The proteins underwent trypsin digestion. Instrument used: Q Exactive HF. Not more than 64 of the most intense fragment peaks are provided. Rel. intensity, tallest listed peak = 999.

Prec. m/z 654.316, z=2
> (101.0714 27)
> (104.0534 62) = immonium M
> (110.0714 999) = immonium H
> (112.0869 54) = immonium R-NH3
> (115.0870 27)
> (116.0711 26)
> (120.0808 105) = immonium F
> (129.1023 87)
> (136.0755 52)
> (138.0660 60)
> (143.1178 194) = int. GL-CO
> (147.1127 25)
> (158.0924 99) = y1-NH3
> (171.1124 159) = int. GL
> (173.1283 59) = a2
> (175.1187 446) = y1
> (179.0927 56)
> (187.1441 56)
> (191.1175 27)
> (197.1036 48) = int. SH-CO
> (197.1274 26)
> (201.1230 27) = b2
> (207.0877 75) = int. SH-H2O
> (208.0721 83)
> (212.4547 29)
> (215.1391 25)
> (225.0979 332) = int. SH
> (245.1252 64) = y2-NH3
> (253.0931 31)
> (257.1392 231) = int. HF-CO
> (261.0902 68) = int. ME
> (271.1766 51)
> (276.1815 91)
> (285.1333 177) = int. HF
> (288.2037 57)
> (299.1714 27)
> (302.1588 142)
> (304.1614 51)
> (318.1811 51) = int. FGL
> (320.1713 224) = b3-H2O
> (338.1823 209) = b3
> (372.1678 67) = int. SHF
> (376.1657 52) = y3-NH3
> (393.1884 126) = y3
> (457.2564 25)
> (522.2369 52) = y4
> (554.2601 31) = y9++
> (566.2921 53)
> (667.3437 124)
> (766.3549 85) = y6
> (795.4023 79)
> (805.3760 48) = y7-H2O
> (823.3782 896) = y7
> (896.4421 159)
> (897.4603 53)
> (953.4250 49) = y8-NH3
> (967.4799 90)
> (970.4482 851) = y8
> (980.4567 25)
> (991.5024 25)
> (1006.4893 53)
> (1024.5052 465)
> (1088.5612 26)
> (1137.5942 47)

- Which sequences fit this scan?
  ISHFGLMEMSR
P(correct): 0.99
Not ruled out: none in contention

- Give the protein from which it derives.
  Ribonuclease E (rne, A0A1I7NJH2, Hyphomicrobium facile), residues 590 to 600 (other genes whose proteins hold it: 1).

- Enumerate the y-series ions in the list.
  y1, y3, y4, y6, y7, y8 and y9.